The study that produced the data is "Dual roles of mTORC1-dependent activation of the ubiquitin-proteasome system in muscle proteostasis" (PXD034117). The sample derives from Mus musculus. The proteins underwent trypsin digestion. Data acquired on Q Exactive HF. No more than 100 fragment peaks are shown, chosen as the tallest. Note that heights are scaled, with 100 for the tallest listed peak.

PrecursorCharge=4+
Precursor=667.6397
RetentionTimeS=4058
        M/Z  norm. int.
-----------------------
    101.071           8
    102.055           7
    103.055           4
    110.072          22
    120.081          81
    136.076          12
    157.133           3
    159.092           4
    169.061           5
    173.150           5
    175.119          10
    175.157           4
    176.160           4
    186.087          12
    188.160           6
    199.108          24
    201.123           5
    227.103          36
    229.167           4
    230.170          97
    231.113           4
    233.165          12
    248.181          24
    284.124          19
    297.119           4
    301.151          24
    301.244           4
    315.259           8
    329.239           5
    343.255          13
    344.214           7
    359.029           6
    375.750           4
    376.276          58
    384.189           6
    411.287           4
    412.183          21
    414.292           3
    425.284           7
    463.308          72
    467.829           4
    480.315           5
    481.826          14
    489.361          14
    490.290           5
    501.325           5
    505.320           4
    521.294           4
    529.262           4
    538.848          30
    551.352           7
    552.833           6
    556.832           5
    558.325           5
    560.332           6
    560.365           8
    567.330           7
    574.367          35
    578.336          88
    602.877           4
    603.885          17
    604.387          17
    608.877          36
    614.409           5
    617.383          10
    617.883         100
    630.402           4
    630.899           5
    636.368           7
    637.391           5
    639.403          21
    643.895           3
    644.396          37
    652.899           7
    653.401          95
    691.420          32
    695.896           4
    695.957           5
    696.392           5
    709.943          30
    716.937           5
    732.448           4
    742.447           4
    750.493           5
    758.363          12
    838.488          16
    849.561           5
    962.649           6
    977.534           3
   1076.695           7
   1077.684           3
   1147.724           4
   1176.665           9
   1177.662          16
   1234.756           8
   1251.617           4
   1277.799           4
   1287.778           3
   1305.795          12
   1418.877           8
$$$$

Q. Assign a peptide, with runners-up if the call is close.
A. (tmt)-YK(tmt)VLNASAIPEGQFIDSK(tmt), high

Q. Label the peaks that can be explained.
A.
| m/z | ion |
|---|---|
| 376.276 | y1 |
| 463.308 | y2 |
| 578.336 | y3 |
| 691.420 | y4 |
| 838.488 | y5 |
| 750.493 | b2 |
| 375.750 | b2++ |
| 849.561 | b3 |
| 425.284 | b3++ |
| 962.649 | b4 |
| 481.826 | b4++ |
| 1076.695 | b5 |
| 538.848 | b5++ |
| 1147.724 | b6 |
| 574.367 | b6++ |
| 1234.756 | b7 |
| 617.883 | b7++ |
| 1305.795 | b8 |
| 653.401 | b8++ |
| 1418.877 | b9 |
| 709.943 | b9++ |
| 608.877 | b7-H2O++ |
| 1287.778 | b8-H2O |
| 644.396 | b8-H2O++ |
| 1277.799 | a8 |
| 186.087 | int(NA) |
| 199.108 | int(PE-CO) |
| 227.103 | int(PE) |
| 284.124 | int(PEG) |
| 412.183 | int(PEGQ) |
| 101.071 | Q immonium |
| 102.055 | E immonium |
| 120.081 | F immonium |
| 136.076 | Y immonium |
| 230.170 | whole tag |